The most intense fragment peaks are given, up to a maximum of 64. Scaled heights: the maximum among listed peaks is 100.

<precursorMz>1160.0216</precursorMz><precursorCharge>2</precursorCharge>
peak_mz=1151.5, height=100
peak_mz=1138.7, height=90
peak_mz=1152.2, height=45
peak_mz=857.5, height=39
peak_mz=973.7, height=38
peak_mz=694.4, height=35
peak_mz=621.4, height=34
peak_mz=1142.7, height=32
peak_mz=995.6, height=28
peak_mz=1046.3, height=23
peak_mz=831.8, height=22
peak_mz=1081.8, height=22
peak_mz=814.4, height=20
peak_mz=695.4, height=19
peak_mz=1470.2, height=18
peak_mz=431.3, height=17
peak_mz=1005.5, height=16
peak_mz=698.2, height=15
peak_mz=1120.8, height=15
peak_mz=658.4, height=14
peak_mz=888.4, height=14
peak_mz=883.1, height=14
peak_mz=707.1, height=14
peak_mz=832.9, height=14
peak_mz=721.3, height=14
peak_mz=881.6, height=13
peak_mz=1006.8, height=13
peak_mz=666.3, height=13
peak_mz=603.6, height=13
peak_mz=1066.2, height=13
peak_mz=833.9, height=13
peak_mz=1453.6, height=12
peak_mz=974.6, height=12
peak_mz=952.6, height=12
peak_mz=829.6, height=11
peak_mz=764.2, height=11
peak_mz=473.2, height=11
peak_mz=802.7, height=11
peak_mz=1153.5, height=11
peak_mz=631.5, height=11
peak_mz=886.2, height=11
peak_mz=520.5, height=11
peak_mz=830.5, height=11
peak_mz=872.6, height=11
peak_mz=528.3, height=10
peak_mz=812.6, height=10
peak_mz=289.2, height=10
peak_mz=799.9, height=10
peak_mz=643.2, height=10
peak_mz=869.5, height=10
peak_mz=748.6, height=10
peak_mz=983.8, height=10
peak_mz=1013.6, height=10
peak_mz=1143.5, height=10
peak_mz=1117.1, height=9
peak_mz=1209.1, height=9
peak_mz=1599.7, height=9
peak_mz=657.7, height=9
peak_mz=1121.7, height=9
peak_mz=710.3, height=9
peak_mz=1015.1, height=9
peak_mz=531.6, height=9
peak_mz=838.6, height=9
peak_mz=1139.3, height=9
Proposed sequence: GK[Carbamyl]TFEDEGTTEEASQAEYRK (55%); or [Carbamyl]-GKTFEDEGTTEEASQAEYRK (25%); or other (20%)
Precursor neutral mass: 2318.029 Da
Interpreted peaks for the leading candidate: y5 666.3; y12^2+ 707.1; b6 721.3; y15^2+ 857.5; y7 881.6; y8 952.6; y17^2+ 995.6; y18^2+ 1046.3; y9 1081.8

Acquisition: Sampled organism(s): Methylorubrum extorquens PA1. Experimental condition: strain: PA1; material: bacterial cells. The digest was prepared with trypsin. How were the spectra acquired? On Orbitrap Fusion, using HCD. Fragment masses are of low resolution, good to about 0.5 m/z.